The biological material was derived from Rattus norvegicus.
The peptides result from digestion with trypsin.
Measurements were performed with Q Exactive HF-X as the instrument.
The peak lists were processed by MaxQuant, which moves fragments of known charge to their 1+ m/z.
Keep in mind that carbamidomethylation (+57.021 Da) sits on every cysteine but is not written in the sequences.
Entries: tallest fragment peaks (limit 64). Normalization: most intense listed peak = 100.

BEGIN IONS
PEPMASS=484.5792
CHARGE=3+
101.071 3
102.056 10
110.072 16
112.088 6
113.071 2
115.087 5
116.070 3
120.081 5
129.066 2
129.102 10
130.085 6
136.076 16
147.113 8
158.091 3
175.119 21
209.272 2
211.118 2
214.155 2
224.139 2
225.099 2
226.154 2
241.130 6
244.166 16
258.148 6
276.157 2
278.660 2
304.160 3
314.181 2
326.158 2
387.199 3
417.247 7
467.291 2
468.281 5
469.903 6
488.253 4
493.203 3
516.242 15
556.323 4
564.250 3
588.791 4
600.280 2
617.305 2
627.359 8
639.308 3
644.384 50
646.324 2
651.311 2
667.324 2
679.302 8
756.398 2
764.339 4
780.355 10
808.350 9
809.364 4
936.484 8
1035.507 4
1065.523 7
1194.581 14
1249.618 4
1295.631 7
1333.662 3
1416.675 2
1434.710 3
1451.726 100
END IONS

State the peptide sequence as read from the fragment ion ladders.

The precursor sits at m/z 484.5792 with charge 3+, so the neutral mass is 1450.716 Da.

y-ion series, C-terminus onward, starting at 19.018 (water plus a proton):
y1 175.119: +156.101 = R
y2 304.160: +129.041 = E
y3 417.247: +113.087 = L/I
y5 644.384: +227.137 = tentatively A + R, or L/I + N, or Q + V, order unknown
y7 936.484: +292.100 = tentatively E + Y, order unknown
y8 1065.523: +129.039 = E
y9 1194.581: +129.058 = E
Mass difference, last y ion to MH+: 257.14 = tentatively E + K, or R + T, order unknown

b series, N-terminal residue first, counted from a proton (1.007):
b? 387.199: +386.192 = a gap (residues unknown)
b? 516.242: +129.043 = E
b? 679.302: +163.060 = Y
b? 808.350: +129.048 = E

These singly charged ions give only part of the sequence: [gap 257.14]EEYE[gap 227.137]LER. Mass does not tell L from I, so L stands for either.

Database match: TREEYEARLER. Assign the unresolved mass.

Gap 257.14 -> TR (257.149)
Gap 227.137 -> AR (227.138)
Peptide mass: 1450.716 Da (calculated).

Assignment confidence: confident, 99%
Assigned peaks: 175.119 y1, 304.160 y2, 417.247 y3, 644.384 y5, 936.484 y7, 1065.523 y8, 1194.581 y9, 387.199 b3, 516.242 b4, 679.302 b5, 808.350 b6, 639.308 b10^2+, 158.091 y1-17, 556.323 y4-17, 278.660 y4-17^2+, 627.359 y5-17, 314.181 y5-17^2+, 756.398 y6-17, 588.791 y9-18^2+, 1333.662 y10-17, 667.324 y10-17^2+, 241.130 b2-17, 651.311 a5, 780.355 a6, 1451.726 p, 102.056 immonium E, 112.088 immonium R-17, 136.076 immonium Y